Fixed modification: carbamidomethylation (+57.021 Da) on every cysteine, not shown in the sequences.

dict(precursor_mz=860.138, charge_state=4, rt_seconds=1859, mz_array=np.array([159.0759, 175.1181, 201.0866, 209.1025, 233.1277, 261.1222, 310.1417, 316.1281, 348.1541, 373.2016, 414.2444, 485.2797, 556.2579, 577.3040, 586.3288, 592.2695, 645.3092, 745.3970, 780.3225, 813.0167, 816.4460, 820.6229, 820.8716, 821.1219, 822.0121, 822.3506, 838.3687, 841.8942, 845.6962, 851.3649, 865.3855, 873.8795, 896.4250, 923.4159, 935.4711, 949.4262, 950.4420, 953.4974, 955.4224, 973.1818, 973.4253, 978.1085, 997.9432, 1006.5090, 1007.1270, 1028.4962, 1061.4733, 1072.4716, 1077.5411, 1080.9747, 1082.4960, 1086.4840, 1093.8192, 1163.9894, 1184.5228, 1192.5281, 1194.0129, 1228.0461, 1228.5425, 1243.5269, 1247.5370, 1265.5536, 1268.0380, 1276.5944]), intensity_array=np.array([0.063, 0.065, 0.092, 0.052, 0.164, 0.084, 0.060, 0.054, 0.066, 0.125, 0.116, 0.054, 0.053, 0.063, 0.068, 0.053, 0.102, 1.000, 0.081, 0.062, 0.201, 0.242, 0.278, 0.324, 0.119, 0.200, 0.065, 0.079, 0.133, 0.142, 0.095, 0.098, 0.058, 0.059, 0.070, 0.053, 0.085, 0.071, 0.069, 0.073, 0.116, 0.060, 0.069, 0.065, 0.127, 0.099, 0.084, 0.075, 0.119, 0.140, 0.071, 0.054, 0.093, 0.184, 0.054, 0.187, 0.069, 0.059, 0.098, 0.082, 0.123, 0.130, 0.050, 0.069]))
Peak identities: 175.1181 -> y1 +R, 414.2444 -> y4 +PAA, 577.3040 -> y5 +Y, 745.3970 -> y7 +PA, 373.2016 -> y7++, 953.4974 -> y9 +HA, 841.8942 -> y15++, 1086.4840 -> y19++, 1192.5281 -> y21++ +PD, 1228.0461 -> y22++ +A, 978.1085 -> y27+++, 1007.1270 -> y28+++ +S, 1061.4733 -> y29+++ +Y, 1093.8192 -> y30+++ +P, 820.6229 -> y30++++, 159.0759 -> b2 +SA, 820.8716 -> b16++, 348.1541 -> internal PYS, 1228.5425 -> y22++ isotope
Match: SAPYSSGPVHAPDSTWDHNMFAEHAPAYPAAR
Reliability: fairly confident, 90%
Chemical formula: C153H213N43O47S | Backbone bonds with an ion: 14 of 31 | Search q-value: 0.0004 | Source protein: ALY protein (aly, Q68VB6) | Order taken from the database: S1-A2, S6-H10, P12-D13, S14-W16, H18-E23, H24-A25, P26-A27, P29-A31

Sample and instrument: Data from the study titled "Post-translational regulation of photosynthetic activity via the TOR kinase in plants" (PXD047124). The sample material stems from Nicotiana benthamiana. Conditions of this sample: material: leaf; treatment: AZD-8055 (TOR inhibitor); dose: 10 µM. The enzyme used for digestion was trypsin. Fragment spectra were generated by HCD and measured on Q Exactive.